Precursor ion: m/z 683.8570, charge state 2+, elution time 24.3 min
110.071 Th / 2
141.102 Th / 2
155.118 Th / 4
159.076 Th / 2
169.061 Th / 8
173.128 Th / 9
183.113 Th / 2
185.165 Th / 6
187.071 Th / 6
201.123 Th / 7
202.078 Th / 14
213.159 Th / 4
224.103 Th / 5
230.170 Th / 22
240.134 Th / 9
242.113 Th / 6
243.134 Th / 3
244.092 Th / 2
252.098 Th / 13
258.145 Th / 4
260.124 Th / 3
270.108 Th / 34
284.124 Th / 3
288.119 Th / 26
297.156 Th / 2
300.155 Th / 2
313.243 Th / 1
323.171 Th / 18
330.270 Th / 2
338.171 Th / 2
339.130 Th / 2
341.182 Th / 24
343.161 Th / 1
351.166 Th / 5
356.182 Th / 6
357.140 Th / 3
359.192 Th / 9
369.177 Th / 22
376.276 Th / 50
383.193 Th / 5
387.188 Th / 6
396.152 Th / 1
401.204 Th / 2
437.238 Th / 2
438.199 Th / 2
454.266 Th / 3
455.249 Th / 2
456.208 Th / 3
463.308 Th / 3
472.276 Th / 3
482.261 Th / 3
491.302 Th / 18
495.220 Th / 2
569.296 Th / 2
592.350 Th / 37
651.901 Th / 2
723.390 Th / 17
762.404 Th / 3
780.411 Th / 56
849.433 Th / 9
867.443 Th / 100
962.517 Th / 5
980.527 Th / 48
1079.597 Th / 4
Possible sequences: {"EGTVLSGMTDK(+229.16)": 0.99}
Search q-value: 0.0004 | Measured neutral mass: 1365.699 Da
Ions assigned: 867.44: y6 | 780.41: y5 | 376.28: y1 | 980.53: y7 | 592.35: y3 | 270.11: b3-H2O | 288.12: b3 | 369.18: b4-H2O | 230.17: cleaved tag | 491.30: y2 | 723.39: y4 | 173.13: int TV-CO | 849.43: y6-H2O | 359.19: a4 | 240.13: int GTV-H2O | 169.06: b2-H2O | 201.12: int TV | 187.07: b2 | 185.17: int VL-CO | 387.19: b4 | 962.52: y7-H2O | 258.15: int GTV | 213.16: int VL | 1079.60: y8 | 482.26: b5-H2O | 260.12: a3 | 762.40: y5-H2O | 569.30: b6-H2O | 159.08: a2 | 183.11: int TV-H2O

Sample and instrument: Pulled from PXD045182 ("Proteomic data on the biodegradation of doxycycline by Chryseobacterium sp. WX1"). Species of origin: Chryseobacterium sp. P567. Recorded for this sample: strain: WX1; material: cells; time: 24 h; medium: doxycycline degradation medium. Protein cleavage by trypsin. The peptide ions were fragmented by HCD; the mass spectrometer was Orbitrap Exploris 480.